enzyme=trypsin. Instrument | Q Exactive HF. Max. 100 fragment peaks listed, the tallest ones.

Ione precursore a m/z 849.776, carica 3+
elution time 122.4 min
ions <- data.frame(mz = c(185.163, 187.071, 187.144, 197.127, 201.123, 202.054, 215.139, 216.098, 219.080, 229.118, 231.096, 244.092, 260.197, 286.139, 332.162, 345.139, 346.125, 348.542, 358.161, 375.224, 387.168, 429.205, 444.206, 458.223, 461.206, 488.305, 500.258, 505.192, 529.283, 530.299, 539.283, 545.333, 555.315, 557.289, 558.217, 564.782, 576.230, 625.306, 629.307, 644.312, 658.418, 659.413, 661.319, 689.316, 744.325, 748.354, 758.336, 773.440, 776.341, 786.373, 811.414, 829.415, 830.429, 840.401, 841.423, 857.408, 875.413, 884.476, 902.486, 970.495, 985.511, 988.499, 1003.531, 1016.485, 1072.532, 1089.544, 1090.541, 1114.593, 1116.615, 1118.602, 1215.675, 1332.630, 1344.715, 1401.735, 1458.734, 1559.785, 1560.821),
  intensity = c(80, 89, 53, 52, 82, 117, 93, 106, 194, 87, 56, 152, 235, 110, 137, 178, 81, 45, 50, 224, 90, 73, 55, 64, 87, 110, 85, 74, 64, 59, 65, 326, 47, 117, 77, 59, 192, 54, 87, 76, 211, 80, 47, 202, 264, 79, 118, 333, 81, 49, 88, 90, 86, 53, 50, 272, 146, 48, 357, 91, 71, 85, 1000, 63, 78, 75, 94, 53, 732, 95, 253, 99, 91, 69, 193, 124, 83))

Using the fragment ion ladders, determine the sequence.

In neutral form, the 3+ precursor at m/z 849.776 has a mass of 2546.306 Da.

Reading the y ions from the C-terminus, with water plus a proton (19.018) as the start:
y2 260.197: +241.179 = a mass that would fit K + L/I
y3 375.224: +115.027 = D
y4 488.305: +113.081 = L/I
y5 545.333: +57.028 = G
y6 658.418: +113.085 = L/I
y7 773.440: +115.022 = D
y8 902.486: +129.046 = E
y9 1003.531: +101.045 = T
y10 1116.615: +113.084 = L/I
y11 1215.675: +99.060 = V
y12 1344.715: +129.040 = E
y13 1401.735: +57.020 = G
y15 1559.785: +158.050 = a mass that would fit A + S, or G + T
Final y -> MH+: 987.53 = a gap that this step does not resolve

b ladder (N-terminus first), start = proton (1.007):
b2 219.080: +218.073 = a mass that would fit A + M(+15.99), or M + S
b3 332.162: +113.082 = L/I
b4 461.206: +129.044 = E
b5 576.230: +115.024 = D
b6 689.316: +113.086 = L/I
b7 776.341: +87.025 = S
b8 875.413: +99.072 = V
b9 988.499: +113.086 = L/I
b10 1089.544: +101.045 = T
b ion 1332.630: +243.086 = a mass that would fit D + Q, or E + N, or G + W

b 1089.544 plus y 1401.735 differs from the neutral mass plus two protons by 57.04 = G

What the steps support is (218.073 Da)LEDLSVLTGGEVLTEDLGLD(241.179 Da); they leave the rest open. Each L may be isoleucine.

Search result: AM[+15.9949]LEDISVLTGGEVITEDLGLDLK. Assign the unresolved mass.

The gap of 218.073 is AM[+15.9949], calculated 218.073.
The gap of 241.179 is LK, calculated 241.179.
The whole peptide comes to 2546.304 Da, against 2546.306 measured.

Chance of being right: 0.99
Matched peaks: 260.197 (y2), 375.224 (y3), 488.305 (y4), 545.333 (y5), 658.418 (y6), 773.440 (y7), 902.486 (y8), 1003.531 (y9), 1116.615 (y10), 1215.675 (y11), 1344.715 (y12), 1401.735 (y13), 1559.785 (y15), 219.080 (b2), 332.162 (b3), 461.206 (b4), 576.230 (b5), 689.316 (b6), 776.341 (b7), 875.413 (b8), 988.499 (b9), 1089.544 (b10), 1332.630 (b13), 884.476 (y8-H2O), 985.511 (y9-H2O), 558.217 (b5-H2O), 758.336 (b7-H2O), 811.414 (b8-CH4SO), 857.408 (b8-H2O), 970.495 (b9-H2O), 661.319 (a6), 748.354 (a7), 187.071 (GE internal), 187.144 (LT-CO internal), 197.127 (LT-H2O internal), 201.123 (IS internal), 215.139 (LT internal), 216.098 (TGG internal), 229.118 (DI internal), 231.096 (TE internal), 244.092 (GGE internal), 286.139 (GEV internal), 345.139 (TGGE internal), 346.125 (TED internal), 358.161 (LED internal), 505.192 (M[+15.9949]LED internal), 1090.541 (b10 13C)